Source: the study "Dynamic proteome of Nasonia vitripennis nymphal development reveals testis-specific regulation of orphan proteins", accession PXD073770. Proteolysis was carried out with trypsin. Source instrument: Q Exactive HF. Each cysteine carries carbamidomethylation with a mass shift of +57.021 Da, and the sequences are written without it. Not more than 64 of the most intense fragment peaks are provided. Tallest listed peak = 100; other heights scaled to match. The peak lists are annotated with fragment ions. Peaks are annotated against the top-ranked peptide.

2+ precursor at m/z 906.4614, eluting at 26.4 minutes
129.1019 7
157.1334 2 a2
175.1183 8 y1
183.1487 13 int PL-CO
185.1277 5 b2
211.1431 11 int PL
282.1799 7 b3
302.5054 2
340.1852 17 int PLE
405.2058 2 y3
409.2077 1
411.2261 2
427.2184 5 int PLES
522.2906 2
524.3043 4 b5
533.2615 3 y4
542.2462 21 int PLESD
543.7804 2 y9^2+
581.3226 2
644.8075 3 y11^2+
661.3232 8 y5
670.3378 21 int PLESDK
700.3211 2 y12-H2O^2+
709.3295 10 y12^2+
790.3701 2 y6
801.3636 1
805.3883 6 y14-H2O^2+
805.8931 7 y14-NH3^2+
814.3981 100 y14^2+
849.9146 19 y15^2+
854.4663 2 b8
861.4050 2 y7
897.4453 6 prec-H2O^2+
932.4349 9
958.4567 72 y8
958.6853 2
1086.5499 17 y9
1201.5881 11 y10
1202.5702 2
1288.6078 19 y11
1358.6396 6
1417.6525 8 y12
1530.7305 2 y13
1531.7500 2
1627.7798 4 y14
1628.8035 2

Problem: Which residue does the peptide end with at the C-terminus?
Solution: The residue is arginine (R).

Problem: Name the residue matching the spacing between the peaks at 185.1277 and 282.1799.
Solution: The gap equals 97.0522 and corresponds to proline (P), which has a residue mass of 97.0528.

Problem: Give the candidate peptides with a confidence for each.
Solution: IAPLESDKPAEQQTER [confident, 99%]

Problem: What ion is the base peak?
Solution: Peak at m/z 814.3981, assigned y14^2+: the last 14 residues (PLESDKPAEQQTER), charge 2+.